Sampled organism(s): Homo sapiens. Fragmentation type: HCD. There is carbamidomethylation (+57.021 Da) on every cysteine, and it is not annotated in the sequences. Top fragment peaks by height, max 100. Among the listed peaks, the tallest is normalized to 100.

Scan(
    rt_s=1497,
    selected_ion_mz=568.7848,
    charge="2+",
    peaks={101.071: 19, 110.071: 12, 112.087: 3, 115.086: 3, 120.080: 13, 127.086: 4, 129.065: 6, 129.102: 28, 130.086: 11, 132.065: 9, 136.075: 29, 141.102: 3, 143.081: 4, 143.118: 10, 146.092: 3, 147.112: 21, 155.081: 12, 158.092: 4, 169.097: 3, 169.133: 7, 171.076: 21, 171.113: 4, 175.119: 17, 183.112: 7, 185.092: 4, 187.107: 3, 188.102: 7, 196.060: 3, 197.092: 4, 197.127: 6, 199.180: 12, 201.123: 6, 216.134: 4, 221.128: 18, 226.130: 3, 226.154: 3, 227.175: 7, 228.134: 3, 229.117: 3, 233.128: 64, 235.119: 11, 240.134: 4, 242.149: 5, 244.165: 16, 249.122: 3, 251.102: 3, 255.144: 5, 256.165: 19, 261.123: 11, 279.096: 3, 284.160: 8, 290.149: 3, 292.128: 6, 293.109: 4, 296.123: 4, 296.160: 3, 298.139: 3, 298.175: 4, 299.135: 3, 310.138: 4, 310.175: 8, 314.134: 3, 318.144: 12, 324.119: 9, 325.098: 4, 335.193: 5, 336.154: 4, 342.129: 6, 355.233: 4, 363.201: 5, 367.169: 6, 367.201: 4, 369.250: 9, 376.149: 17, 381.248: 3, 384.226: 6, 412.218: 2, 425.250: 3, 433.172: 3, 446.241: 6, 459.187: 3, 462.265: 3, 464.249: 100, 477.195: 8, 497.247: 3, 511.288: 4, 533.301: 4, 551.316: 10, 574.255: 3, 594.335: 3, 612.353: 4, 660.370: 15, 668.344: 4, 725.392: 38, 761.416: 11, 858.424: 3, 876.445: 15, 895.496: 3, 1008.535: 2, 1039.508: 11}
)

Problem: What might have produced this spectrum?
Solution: PYDTPVPGYK, probability 99%

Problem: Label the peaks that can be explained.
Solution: 129.102 [y1-H2O], 130.086 [y1-NH3], 136.075 [imm(Y)], 147.112 [y1], 233.128 [a2], 261.123 [b2], 296.123 [internal DTP-H2O], 298.175 [internal TPV], 310.175 [y2], 314.134 [internal DTP], 318.144 [internal PGY], 376.149 [b3], 446.241 [y4-H2O], 459.187 [b4-H2O], 464.249 [y4], 477.195 [b4], 574.255 [b5], 660.370 [y6], 761.416 [y7], 876.445 [y8], 1039.508 [y9]

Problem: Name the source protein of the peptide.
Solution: Glycogen phosphorylase, brain form (PYGB, P11216), residues 226 to 235.